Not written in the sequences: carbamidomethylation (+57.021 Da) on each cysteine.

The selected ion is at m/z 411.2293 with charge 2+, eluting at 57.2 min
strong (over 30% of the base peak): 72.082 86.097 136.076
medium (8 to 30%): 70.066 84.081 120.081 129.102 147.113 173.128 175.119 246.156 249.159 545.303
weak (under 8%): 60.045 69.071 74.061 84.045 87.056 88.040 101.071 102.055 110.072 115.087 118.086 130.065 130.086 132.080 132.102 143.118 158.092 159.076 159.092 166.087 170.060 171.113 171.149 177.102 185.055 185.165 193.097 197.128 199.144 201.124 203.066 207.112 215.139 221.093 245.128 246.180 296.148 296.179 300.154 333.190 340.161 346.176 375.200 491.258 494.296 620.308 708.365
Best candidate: IYGLEAR (prob. 95%)
Calculated monoisotopic mass: 820.4443 Da | Error: -0.3 ppm | Bond coverage: 5 of 6 | Protein match: Angiotensin-converting enzyme (ace, E7FFA5) | Position in protein: 727-733 | Organism: Danio rerio | Observed mass: 820.444 Da | Residues whose order the peaks leave open: G3-L4
What each peak is: 86.097 is L/I immonium; 136.076 is Y immonium; 545.303 is y5; 249.159 is a2; 246.156 is y2; 175.119 is y1; 143.118 is internal-GL-CO; 708.365 is y6; 84.045 is E-H2O immonium; 102.055 is E immonium; 171.113 is internal-GL; 158.092 is y1-NH3; 300.154 is internal-GLE; 193.097 is internal-YG-CO; 221.093 is internal-YG; 375.200 is y3; 346.176 is y6-NH3²⁺

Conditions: Organism of origin: Danio rerio. Recorded for this sample: material: whole larvae; time: 6 days post fertilization. Proteins were digested with trypsin. MS/MS acquired on Q Exactive.